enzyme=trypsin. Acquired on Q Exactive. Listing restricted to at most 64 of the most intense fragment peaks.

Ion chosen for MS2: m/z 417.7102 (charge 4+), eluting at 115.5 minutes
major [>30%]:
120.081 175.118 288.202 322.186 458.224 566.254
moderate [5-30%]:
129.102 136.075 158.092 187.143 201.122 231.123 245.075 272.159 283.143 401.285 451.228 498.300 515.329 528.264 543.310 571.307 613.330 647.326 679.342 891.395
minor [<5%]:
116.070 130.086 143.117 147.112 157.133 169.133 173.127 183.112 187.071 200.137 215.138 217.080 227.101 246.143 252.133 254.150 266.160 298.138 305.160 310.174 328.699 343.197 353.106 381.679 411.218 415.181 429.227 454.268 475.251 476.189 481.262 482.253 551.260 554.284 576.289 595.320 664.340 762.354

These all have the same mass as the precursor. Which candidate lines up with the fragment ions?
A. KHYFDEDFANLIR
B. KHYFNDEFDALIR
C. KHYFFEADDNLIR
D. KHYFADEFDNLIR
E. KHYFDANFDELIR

The answer is D.

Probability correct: 99%
Annotated peaks:
120.081,imm F
136.075,imm Y
158.092,y1-NH3
175.118,y1
187.071,internal-AD
217.080,internal-DE-CO
245.075,internal-DE
266.160,b2
288.202,y2
381.679,b6^2
401.285,y3
429.227,b3
498.300,y4-NH3
515.329,y4
576.289,b4
613.330,y5-NH3
647.326,b5
762.354,b6
891.395,b7